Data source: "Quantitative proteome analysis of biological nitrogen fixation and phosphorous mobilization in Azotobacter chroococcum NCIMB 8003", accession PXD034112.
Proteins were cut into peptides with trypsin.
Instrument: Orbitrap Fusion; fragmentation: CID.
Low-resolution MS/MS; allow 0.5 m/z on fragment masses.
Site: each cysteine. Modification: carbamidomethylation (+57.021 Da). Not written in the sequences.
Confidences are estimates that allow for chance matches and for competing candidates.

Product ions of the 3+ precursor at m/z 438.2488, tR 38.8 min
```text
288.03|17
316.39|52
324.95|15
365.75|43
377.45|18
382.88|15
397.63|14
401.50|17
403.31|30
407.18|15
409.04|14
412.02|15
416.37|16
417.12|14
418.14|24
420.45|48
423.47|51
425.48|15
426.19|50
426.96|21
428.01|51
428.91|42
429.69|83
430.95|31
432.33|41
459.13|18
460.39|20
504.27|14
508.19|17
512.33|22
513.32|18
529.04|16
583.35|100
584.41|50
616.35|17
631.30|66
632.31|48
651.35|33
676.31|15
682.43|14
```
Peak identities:
  459.13 y3 +HFR
  631.30 y5 +GD
  316.39 y5^2
  365.75 y6^2 +V
  401.50 y7^2 +A
  512.33 b4
  583.35 b5 +A
  682.43 b6 +V
  428.01 b8^2 +GD
  432.33 precursor-H2O^3
  584.41 b5 M+1
Candidates, best first:
1. RIELAVGDHFR (fairly confident, 95%)
Modifications: none | Chemical formula: C58H93N19O16 | Theoretical neutral mass: 1311.7048 Da | Matched intensity: 39% | Bond coverage: 4 of 10 | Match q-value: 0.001 | Order not fixed by the main ion series: R1-L4, G7-D8, H9-R11